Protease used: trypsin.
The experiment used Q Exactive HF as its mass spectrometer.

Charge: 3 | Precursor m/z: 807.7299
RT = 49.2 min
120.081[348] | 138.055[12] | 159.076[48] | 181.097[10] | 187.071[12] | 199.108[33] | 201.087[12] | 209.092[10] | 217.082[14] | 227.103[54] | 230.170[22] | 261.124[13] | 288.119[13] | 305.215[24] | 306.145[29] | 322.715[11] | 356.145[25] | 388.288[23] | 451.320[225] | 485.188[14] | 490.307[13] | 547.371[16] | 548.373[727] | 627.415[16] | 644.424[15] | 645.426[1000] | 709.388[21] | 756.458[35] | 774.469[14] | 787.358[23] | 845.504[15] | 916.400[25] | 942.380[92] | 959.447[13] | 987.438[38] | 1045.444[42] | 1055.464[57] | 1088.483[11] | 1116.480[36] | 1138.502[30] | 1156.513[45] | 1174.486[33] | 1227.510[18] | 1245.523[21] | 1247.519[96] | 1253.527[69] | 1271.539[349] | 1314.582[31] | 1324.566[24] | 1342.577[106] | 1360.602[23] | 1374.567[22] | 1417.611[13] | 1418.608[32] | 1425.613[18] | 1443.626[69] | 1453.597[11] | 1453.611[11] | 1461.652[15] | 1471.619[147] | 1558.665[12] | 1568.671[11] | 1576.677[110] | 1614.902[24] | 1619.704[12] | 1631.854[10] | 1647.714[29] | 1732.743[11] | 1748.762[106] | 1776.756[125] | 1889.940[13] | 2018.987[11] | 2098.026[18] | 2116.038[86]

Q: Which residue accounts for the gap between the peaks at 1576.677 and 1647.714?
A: The separation is 71.037, consistent with alanine (A) at residue mass 71.037.

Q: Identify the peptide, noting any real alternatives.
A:
1) TGFPEEEGREDLTDAEPPK[TMTpro] (high)

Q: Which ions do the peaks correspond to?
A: y(1) at 451.320 | y(2) at 548.373 | y(3) at 645.426 | y(4) at 774.469 | y(5) at 845.504 | y(12) at 1631.854 | y(14) at 1889.940 | y(15) at 2018.987 | y(16) at 2116.038 | b(2) at 159.076 | b(3) at 306.145 | b(11) at 1247.519 | b(12) at 1360.602 | b(13) at 1461.652 | b(14) at 1576.677 | b(15) at 1647.714 | b(16) at 1776.756 | y(3)-H2O at 627.415 | y(4)-H2O at 756.458 | y(16)-H2O at 2098.026 | b(14)-H2O at 1558.665 | a(16) at 1748.762 | int. EG at 187.071 | int. PE-CO at 199.108 | int. AE at 201.087 | int. PE-H2O at 209.092 | int. TD at 217.082 | int. PE at 227.103 | int. TDA at 288.119 | int. PEE at 356.145 | int. PEEE at 485.188 | Imm-F at 120.081 | tag ion at 305.215

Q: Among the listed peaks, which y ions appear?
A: y1, y2, y3, y4, y5, y12, y14, y15 and y16.

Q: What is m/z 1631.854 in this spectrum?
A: m/z 1631.854: y(12), the last 12 residues (GREDLTDAEPPK), charge 1+.

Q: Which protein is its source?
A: MIA SH3 domain ER export factor 3 (Mia3, A0ABK0LMS4), residues 656 to 674 (not unique: other genes encoding it, 1).